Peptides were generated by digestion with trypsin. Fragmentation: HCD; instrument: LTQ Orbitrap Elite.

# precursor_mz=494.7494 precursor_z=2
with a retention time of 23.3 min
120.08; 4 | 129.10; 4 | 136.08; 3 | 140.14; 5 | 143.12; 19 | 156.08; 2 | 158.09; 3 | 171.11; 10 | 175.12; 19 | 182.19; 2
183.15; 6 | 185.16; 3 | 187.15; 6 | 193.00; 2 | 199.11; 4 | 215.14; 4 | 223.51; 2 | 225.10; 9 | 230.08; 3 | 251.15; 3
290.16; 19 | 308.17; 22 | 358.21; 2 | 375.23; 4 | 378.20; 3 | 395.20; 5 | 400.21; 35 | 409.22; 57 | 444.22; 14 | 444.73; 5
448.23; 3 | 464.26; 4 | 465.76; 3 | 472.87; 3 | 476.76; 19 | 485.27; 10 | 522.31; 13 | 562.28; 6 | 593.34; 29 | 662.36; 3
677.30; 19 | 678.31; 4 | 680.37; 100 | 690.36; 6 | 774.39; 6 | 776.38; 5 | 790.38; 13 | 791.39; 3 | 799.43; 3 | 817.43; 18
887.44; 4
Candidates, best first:
1. TPIDNLC(+57.02)R - very strong
Modified residues: carbamidomethylation on C7 | Theoretical neutral mass: 987.4808 Da | Mass error: +3.5 ppm | Share of listed intensity explained: 17% | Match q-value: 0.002 | Residues whose order the peaks leave open: L6-C7
Annotation:
120.08; 4 unknown | 129.10; 4 unknown | 136.08; 3 unknown | 140.14; 5 unknown | 143.12; 19 unknown | 156.08; 2 unknown | 158.09; 3 y1-NH3 | 171.11; 10 a2 | 175.12; 19 y1 | 182.19; 2 unknown
183.15; 6 unknown | 185.16; 3 unknown | 187.15; 6 unknown | 193.00; 2 unknown | 199.11; 4 b2 | 215.14; 4 unknown | 223.51; 2 unknown | 225.10; 9 unknown | 230.08; 3 unknown | 251.15; 3 unknown
290.16; 19 unknown | 308.17; 22 unknown | 358.21; 2 unknown | 375.23; 4 unknown | 378.20; 3 unknown | 395.20; 5 unknown | 400.21; 35 unknown | 409.22; 57 unknown | 444.22; 14 y7 2+ | 444.73; 5 unknown
448.23; 3 y3 | 464.26; 4 unknown | 465.76; 3 unknown | 472.87; 3 unknown | 476.76; 19 unknown | 485.27; 10 unknown | 522.31; 13 unknown | 562.28; 6 y4 | 593.34; 29 unknown | 662.36; 3 unknown
677.30; 19 y5 | 678.31; 4 unknown | 680.37; 100 unknown | 690.36; 6 unknown | 774.39; 6 unknown | 776.38; 5 unknown | 790.38; 13 y6 | 791.39; 3 unknown | 799.43; 3 unknown | 817.43; 18 unknown
887.44; 4 y7